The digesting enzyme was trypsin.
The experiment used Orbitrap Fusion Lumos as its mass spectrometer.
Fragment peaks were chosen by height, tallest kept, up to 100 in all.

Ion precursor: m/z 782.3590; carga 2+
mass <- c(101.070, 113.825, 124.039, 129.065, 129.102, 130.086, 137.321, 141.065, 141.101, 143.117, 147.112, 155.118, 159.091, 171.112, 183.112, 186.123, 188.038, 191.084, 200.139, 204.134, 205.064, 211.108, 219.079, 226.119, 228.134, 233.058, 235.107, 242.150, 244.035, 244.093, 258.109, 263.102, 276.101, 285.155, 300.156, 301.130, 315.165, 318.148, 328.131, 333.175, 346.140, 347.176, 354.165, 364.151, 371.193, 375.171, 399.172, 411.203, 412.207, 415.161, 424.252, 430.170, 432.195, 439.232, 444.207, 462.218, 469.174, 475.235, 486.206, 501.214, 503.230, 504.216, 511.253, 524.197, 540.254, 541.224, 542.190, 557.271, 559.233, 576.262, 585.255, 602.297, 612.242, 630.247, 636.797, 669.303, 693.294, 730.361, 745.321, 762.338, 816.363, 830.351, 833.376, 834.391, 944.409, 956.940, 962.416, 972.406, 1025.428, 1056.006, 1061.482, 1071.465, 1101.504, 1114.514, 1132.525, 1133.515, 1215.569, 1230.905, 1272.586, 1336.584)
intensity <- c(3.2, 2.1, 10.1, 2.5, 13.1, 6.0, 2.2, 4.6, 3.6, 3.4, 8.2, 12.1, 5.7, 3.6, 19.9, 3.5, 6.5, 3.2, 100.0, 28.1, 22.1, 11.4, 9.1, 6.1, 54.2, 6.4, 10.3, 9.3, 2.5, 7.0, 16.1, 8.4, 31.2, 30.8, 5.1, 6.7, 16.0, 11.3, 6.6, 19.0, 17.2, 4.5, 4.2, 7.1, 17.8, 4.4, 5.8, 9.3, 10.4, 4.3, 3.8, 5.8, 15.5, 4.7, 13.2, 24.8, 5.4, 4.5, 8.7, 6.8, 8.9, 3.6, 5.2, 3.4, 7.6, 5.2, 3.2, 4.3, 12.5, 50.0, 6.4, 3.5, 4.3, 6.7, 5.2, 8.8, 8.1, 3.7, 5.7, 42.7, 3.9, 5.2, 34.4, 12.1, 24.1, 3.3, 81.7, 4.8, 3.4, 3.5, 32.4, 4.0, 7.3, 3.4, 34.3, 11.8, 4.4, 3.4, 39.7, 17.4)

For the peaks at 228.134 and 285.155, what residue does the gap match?
The difference is 57.021, which corresponds to glycine (G), residue mass 57.021.

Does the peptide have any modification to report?
Yes: oxidation on M4.

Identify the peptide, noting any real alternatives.
  NLGM(ox)AVEAWNEEGK [firm]

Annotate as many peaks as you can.
129.102 y1-18; 130.086 y1-17; 143.117 int LG-28; 147.112 y1; 159.091 Imm-W; 171.112 int LG; 186.123 y2-18; 191.084 int M(ox)A-28; 200.139 a2; 204.134 y2; 205.064 int GM(ox); 211.108 b2-17; 219.079 int M(ox)A; 228.134 b2; 244.093 int NE; 276.101 int GM(ox)A; 285.155 b3; 300.156 int AVE; 301.130 int WN; 315.165 y3-18; 318.148 int LGM(ox); 333.175 y3; 371.193 int AVEA; 375.171 int GM(ox)AV; 415.161 b4-17; 430.170 int WNE; 439.232 b5-64; 444.207 y4-18; 462.218 y4; 475.235 a5; 503.230 b5; 559.233 y5-17; 576.262 y5; 602.297 b6; 745.321 y6-17; 762.338 y6; 833.376 y7; 944.409 y8-18; 962.416 y8; 1061.482 y9; 1114.514 y10-18; 1132.525 y10; 1272.586 y12-64; 1336.584 y12

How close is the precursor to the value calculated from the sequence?
The calculated m/z comes out at 782.3590, for an error of 0.0 ppm.

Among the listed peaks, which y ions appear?
y1, y2, y3, y4, y5, y6, y7, y8, y9, y10 and y12.

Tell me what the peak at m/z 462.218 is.
Identity of m/z 462.218: y4 - the last 4 residues (EEGK), charge 1+.